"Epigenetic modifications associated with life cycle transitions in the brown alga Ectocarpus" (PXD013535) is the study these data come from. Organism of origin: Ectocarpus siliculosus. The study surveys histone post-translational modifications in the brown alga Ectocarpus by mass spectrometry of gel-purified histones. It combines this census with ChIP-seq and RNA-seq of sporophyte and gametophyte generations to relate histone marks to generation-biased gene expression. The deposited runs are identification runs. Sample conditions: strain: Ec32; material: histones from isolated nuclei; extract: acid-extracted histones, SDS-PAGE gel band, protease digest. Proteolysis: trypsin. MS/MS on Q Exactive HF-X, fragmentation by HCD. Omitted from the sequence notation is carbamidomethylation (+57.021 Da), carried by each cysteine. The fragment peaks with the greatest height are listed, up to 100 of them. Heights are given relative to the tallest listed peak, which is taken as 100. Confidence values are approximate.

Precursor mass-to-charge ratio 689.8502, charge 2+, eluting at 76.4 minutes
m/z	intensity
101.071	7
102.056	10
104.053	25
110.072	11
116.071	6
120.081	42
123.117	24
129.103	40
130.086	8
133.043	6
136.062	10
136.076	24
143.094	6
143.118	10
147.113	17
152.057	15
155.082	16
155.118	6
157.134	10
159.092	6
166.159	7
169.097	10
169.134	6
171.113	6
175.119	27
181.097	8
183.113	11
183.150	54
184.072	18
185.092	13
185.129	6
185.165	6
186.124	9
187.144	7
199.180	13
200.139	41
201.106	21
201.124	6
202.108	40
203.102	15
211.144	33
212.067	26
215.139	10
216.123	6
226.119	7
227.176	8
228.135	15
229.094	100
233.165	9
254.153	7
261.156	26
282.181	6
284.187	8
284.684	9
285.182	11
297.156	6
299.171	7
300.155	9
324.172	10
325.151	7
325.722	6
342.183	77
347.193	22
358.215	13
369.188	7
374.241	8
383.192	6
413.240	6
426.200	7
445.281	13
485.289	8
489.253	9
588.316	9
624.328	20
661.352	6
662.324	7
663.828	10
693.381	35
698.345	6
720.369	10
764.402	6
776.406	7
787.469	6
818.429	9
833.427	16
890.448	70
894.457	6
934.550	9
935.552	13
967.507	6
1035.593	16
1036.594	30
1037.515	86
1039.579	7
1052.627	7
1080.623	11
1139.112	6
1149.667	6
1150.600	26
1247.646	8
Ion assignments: 175.119 y1 +R, 588.316 y5, 776.406 y7 +ST, 833.427 y8 +G, 890.448 y9 +G, 1037.515 y10 +F, 1150.600 y11 +I, 1247.646 y12 +P, 624.328 y12++, 342.183 b3 +MPI, 489.253 b4 +F, 324.172 b3-H2O, 201.106 a2, 358.215 int(PIF), 104.053 immonium M, 120.081 immonium F, 159.092 immonium W
Candidates:
1) MPIFGGSTGGWLR	99%
PTMs: none
Theoretical neutral mass: 1377.6863 Da
Share of listed intensity explained: 30%
Backbone bonds with an ion: 8 of 12
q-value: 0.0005
Protein's organism: Ectocarpus siliculosus
Observed mass: 1377.686 Da
Specificity: one end was not made by the enzyme
Order not shown by the fragments: S7-T8, G9-L12